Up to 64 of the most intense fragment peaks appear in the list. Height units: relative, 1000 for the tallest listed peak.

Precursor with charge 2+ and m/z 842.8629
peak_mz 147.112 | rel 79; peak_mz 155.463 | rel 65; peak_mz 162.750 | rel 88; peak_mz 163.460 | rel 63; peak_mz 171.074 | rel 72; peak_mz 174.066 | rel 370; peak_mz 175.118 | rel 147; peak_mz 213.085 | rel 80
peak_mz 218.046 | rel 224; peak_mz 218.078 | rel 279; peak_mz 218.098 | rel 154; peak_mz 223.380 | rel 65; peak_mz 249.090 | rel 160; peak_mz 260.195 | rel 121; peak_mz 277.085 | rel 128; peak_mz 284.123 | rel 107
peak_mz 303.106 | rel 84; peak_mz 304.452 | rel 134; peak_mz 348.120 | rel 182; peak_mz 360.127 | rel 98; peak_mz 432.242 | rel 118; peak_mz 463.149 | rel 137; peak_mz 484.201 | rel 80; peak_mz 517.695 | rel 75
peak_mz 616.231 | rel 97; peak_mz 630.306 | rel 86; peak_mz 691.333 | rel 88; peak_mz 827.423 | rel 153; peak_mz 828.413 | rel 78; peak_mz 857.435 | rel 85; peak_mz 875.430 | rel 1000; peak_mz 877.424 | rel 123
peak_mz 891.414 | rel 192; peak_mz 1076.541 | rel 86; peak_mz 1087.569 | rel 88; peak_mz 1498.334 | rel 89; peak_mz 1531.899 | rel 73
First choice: M[+15.9949]EADM[+15.9949]SIPSMQGDLK (very likely, 95%)
Mods: oxidation on M1 and oxidation on M5 | Formula: C67H113N17O27S3 | Monoisotopic mass: 1683.7154 Da | Precursor mass error: -2.5 ppm | Protein: Protein AHNAK2 (AHNAK2, Q8IVF2) | Position in protein: 4493-4507 | Taxon: Homo sapiens
Annotation:
y1 +K 147.112
y2 +L 260.195
y4 +GD 432.242
y6 +MQ 691.333
y8 +PS 875.430
b2 +M[+15.9949]E 277.085
b3 +A 348.120
b4 +D 463.149
b2-CH4SO 213.085
b3-CH4SO 284.123
a2 249.090
internal PSMQGD 616.231

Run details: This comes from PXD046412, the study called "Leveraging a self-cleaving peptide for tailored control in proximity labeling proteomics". Sample source (organism): Homo sapiens. Sample conditions: material: cells; extract: streptavidin pull-down of biotinylated proteins. enzyme=trypsin. For these measurements the instrument was Q Exactive HF. The software merged each recognised isotope cluster into one peak at charge 1.